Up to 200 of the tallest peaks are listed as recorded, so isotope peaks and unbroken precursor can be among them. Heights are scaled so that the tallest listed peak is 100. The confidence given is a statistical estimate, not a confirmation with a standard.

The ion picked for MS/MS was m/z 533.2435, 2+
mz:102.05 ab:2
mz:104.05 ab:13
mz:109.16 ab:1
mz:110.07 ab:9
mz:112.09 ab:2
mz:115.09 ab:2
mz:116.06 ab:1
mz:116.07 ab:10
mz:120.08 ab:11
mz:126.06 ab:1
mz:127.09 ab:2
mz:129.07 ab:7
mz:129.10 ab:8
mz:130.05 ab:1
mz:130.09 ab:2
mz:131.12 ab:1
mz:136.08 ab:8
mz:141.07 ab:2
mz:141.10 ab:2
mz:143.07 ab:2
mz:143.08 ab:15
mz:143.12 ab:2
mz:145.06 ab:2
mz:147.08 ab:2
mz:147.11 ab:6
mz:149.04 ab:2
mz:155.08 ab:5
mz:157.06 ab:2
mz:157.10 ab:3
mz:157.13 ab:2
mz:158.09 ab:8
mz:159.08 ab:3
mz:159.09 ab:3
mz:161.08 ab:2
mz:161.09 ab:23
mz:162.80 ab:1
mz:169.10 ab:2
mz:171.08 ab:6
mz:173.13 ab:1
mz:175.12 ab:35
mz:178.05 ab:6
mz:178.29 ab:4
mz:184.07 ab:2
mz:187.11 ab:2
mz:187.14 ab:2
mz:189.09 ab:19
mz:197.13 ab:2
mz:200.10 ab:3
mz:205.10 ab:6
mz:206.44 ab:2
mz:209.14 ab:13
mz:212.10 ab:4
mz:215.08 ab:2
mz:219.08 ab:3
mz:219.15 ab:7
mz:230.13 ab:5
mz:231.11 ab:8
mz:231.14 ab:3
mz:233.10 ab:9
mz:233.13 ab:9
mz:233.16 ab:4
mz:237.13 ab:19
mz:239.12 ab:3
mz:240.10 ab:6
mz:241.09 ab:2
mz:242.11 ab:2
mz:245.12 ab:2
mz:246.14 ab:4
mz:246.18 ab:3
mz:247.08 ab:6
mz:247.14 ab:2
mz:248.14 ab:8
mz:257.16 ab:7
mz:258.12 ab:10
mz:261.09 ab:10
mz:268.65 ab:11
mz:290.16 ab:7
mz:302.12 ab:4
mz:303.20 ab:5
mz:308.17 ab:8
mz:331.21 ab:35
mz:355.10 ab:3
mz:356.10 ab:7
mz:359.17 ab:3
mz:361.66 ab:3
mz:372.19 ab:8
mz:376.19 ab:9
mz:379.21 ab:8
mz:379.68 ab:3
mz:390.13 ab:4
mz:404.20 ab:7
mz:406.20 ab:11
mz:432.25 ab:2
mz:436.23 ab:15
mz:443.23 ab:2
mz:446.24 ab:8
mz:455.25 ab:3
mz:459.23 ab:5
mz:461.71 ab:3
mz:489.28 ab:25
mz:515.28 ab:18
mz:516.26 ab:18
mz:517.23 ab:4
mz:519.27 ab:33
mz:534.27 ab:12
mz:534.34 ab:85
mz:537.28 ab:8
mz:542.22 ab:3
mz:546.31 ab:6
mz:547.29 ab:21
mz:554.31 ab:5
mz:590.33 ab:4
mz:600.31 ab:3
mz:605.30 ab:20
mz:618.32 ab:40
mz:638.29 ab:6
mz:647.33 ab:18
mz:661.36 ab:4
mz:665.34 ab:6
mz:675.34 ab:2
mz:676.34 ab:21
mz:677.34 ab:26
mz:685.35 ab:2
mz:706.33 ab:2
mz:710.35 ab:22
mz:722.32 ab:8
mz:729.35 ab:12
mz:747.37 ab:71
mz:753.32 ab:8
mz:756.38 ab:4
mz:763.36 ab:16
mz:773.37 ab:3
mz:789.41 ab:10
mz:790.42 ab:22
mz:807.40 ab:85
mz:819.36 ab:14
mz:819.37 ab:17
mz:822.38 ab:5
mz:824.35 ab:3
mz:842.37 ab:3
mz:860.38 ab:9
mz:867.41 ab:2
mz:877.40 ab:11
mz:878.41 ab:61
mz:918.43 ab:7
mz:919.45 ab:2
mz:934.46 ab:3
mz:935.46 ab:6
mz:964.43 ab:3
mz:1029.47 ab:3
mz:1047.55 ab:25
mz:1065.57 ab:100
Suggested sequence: TSNGC(cam)GWGVK, 90%
PTMs: carbamidomethylation on C5
Share of listed intensity explained: 10%
Cleavages seen: 9 of 9
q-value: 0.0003
Protein: Histone-lysine N-methyltransferase SUV39H2 (Suv39h2, Q9EQQ0)
Protein positions: 324-333
Taxon: Mus musculus
Measured neutral mass: 1064.472 Da
Stretches of unproven order: none
Peak identities: 129.10: y1-H2O, 130.09: y1-NH3, 147.11: y1, 159.09: imm. W, 161.09: a2, 171.08: b2-H2O, 189.09: b2, 246.18: y2, 303.20: y3, 489.28: y4, 546.31: y5, 706.33: y6, 763.36: y7, 860.38: y8-NH3, 877.40: y8, 964.43: y9

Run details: The sample material stems from Mus musculus. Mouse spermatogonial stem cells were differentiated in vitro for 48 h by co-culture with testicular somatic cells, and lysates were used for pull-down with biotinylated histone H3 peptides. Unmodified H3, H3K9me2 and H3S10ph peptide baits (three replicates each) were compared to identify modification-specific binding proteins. Digestion enzyme: trypsin. MS/MS acquired on Orbitrap Fusion Lumos. The software merged each recognised isotope cluster into one peak at charge 1.